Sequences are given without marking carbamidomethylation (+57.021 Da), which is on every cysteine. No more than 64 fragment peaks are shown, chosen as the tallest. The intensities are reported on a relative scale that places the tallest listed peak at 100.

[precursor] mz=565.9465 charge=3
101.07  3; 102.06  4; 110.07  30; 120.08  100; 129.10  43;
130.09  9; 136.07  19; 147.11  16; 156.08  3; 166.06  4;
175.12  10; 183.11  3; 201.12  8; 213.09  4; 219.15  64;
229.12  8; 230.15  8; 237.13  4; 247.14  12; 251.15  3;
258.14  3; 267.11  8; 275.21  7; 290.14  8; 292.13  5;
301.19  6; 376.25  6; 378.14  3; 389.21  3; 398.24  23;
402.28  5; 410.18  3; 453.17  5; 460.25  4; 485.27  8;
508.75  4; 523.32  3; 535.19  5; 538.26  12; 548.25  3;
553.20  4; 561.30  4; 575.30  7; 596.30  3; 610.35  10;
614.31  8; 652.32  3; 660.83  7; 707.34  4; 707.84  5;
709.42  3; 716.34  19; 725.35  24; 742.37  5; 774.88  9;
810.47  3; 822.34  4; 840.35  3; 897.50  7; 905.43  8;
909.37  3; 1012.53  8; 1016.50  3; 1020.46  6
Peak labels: y1 +K (147.11) | y2 +K (275.21) | y3 +T (376.25) | y4 +F (523.32) | y5 +S (610.35) | y6 +V (709.42) | y7 +T (810.47) | y8 +S (897.50) | y9 +D (1012.53) | y10²⁺ +H (575.30) | y12²⁺ +GN (660.83) | y13²⁺ +E (725.35) | y14²⁺ +V (774.88) | b2 +FV (247.14) | y1-H2O (129.10) | y1-NH3 (130.09) | y12-NH3²⁺ (652.32) | y13-H2O²⁺ (716.34) | a2 (219.15) | internal TV-H2O (183.11) | internal TV (201.12) | internal VE (229.12) | internal TK (230.15) | immonium E (102.06) | immonium H (110.07) | immonium F (120.08)
Interpretation: FVEGNHDSTVSFTKK (confidence 0.99)
Formula: C75H114N20O25
Theoretical neutral mass: 1694.8264 Da
Share of listed intensity explained: 66%
Precursor neutral mass: 1694.818 Da
Order not shown by the fragments: G4-N5

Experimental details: Proteolytic enzyme: trypsin. Note that the instrument was Q Exactive HF-X.